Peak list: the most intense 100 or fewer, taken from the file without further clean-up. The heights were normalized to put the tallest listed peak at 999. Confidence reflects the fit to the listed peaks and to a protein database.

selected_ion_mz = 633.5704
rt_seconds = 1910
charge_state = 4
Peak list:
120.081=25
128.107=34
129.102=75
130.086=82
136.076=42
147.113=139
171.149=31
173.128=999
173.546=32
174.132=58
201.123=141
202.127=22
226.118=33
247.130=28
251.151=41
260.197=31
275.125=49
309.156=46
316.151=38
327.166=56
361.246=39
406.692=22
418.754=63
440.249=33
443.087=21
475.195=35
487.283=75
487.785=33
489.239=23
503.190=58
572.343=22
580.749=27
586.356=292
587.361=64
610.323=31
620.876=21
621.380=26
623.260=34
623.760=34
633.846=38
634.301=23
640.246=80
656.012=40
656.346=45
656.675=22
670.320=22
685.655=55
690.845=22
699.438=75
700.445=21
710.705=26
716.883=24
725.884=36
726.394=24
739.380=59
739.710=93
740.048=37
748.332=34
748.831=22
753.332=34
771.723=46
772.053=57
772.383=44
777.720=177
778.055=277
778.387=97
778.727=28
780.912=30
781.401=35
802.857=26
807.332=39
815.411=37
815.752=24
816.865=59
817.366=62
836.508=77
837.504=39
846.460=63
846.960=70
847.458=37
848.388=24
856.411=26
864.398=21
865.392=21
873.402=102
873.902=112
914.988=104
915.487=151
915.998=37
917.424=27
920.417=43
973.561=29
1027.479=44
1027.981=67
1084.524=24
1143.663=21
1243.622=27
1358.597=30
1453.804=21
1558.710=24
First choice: SLDSYHHLQC(cam)FGIHHLPQTIK
Confidence in the match: 99%
Modifications: carbamidomethylation on C10 | Formula: C114H171N33O31S | Precursor mass error: -0.6 ppm | Intensity explained: 73% | Bond coverage: 15 of 20 | Neutral mass: 2530.252 Da | Order not fixed by the main ion series: S4-Y5, L8-Q9, C10-F11, G12-I13, P17-Q18
Annotated peaks: 120.081: F immonium, 129.102: y1-H2O+, 130.086: y1-NH3+, 136.076: Y immonium, 147.113: y1+, 173.128: a2+, 174.132: a2+ isotope, 201.123: b2+, 202.127: b2+ isotope, 226.118: int PQ, 247.130: int HH-CO, 251.151: int HL, 260.197: y2+, 275.125: int HH, 309.156: int PQT-H2O, 316.151: b3+, 327.166: int PQT, 361.246: y3+, 418.754: y7++, 440.249: int LPQT, 487.283: y8++, 487.785: y8++ isotope, 503.190: int DSYH, 572.343: y10++, 586.356: y5+, 587.361: y5+ isotope, 610.323: y15+++, 656.012: y16+++, 656.346: y16+++ isotope, 656.675: y16+++ 2nd isotope, 699.438: y6+, 700.445: y6+ isotope, 716.883: y12-H2O++, 725.884: y12++, 739.380: y18+++, 739.710: y18+++ isotope, 740.048: y18+++ 2nd isotope, 777.720: y19+++, 778.055: y19+++ isotope, 778.387: y19+++ 2nd isotope, 778.727: y19+++ 3rd isotope, 780.912: y13-H2O++, 781.401: y13-NH3++, 815.411: y20+++, 815.752: y20+++ isotope, 836.508: y7+, 837.504: y7+ isotope, 846.460: y14++, 846.960: y14++ isotope, 847.458: y14++ 2nd isotope, 848.388: b14++, 914.988: y15++, 915.487: y15++ isotope, 973.561: y8+, 1143.663: y10+, 1558.710: b13+

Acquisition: Proteins were proteolysed with trypsin. These spectra were measured on Orbitrap Fusion.